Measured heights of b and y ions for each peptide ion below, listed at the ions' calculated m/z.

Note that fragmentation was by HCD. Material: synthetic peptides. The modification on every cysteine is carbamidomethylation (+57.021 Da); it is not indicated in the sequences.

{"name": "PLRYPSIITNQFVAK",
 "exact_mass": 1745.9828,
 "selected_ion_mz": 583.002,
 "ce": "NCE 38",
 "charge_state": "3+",
 "mz_array": [147.11, 159.11, 211.14, 218.15, 265.66, 314.18, 317.22, 357.70, 367.25, 464.29, 521.31, 530.31, 592.35, 627.36, 706.39, 714.39, 807.44, 827.48, 920.52, 940.56],
 "intensity_array": [59, 6, 41, 44, 10, 7, 26, 55, 28, 26, 7, 29, 10, 12, 35, 100, 79, 92, 16, 12],
 "ion": ["y1", "y3++", "b2", "y2", "b4++", "b5++", "y3", "b6++", "b3", "y4", "b9++", "b4", "y5", "b5", "y6", "b6", "y7", "b7", "y8", "b8"]}

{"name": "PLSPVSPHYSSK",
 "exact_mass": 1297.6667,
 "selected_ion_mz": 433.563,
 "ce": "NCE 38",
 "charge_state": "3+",
 "mz_array": [147.11, 211.14, 234.14, 298.18, 311.15, 321.18, 403.20, 484.24, 501.26, 621.30, 718.35, 805.38, 904.45],
 "intensity_array": [56, 45, 36, 31, 21, 28, 9, 68, 19, 60, 100, 77, 45],
 "ion": ["y1", "b2", "y2", "b3", "y5++", "y3", "y7++", "y4", "y9++", "y5", "y6", "y7", "y8"]}

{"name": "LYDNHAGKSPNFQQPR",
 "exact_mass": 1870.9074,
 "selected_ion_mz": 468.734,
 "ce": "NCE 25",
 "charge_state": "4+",
 "mz_array": [272.17, 277.15, 322.15, 338.18, 357.66, 392.18, 400.23, 443.73, 456.24, 487.25, 491.57, 494.25, 528.29, 532.59, 579.80, 586.95, 599.29, 615.32, 672.82, 675.36, 683.85, 740.87, 789.40, 886.45, 973.48],
 "intensity_array": [3, 3, 1, 1, 1, 1, 4, 3, 4, 2, 1, 6, 5, 39, 5, 100, 1, 6, 1, 3, 2, 1, 1, 1, 1],
 "ion": ["y2", "b2", "b5++", "y5++", "b6++", "b3", "y3", "y7++", "y12+++", "y8++", "b13+++", "y13+++", "y4", "y14+++", "y10++", "y15+++", "b11++", "y11++", "b12++", "y5", "y12++", "y13++", "y6", "y7", "y8"]}